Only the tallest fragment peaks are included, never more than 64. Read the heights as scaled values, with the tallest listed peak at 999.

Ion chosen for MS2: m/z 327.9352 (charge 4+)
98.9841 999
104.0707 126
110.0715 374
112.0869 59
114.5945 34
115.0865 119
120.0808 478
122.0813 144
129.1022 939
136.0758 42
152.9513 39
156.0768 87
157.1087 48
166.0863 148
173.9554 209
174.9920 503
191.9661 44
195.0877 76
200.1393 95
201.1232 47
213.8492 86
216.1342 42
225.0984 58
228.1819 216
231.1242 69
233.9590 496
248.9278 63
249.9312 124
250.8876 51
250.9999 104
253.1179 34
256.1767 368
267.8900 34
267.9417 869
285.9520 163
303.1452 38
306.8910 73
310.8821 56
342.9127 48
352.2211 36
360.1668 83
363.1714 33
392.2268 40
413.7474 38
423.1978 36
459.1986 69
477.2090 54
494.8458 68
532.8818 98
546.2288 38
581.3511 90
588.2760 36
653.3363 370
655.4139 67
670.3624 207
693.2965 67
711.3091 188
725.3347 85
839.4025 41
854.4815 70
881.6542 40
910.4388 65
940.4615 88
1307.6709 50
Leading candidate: RVISKHDLGHF
Certainty: 0.99
Mods: none
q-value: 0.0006
Protein match: Flavin reductase (NADPH) (BLVRB, P30043)
Protein positions: 174-184
Precursor neutral mass: 1307.712 Da
Explained peaks: b(2)-NH3^2+ (120.0808), imm H (110.0715), b(2) (256.1767), a(2) (228.1819), y(1) (166.0863), y(8) (940.4615), y(6) (725.3347), y(3) (360.1668), imm R-NH3 (112.0869), y(2) (303.1452), HDLG internal (423.1978), b(6)-H2O^2+ (352.2211), y(5) (588.2760), y(6)^2+ (363.1714)
Probably mixed in: AAKSFSHSF, 3+, precursor 327.83. Ions: y(2) (253.1179), y(4) (477.2090), y(6) (711.3091), y(7) (839.4025), y(8) (910.4388)

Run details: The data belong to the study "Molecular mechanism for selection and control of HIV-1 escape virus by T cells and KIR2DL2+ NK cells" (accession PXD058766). Organisms in this study: Homo sapiens and Human immunodeficiency virus 1. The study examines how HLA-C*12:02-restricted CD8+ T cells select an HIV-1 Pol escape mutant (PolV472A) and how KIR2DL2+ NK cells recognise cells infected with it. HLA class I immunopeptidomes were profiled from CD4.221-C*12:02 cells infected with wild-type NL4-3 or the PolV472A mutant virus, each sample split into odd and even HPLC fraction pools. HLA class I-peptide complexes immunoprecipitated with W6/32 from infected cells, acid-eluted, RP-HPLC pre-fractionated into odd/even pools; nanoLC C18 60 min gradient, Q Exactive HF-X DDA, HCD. Experimental condition: strain: CD4.221-C*12:02; material: B lymphoblastoid cells; treatment: HIV-1 NL4-3 PolV472A infection; genotype: virus Pol V472A mutant; time: 3 days post infection; extract: HLA class I peptides (W6/32 immunoprecipitation); fraction: odd fraction pool. Digestion: none; peptides measured without protease treatment.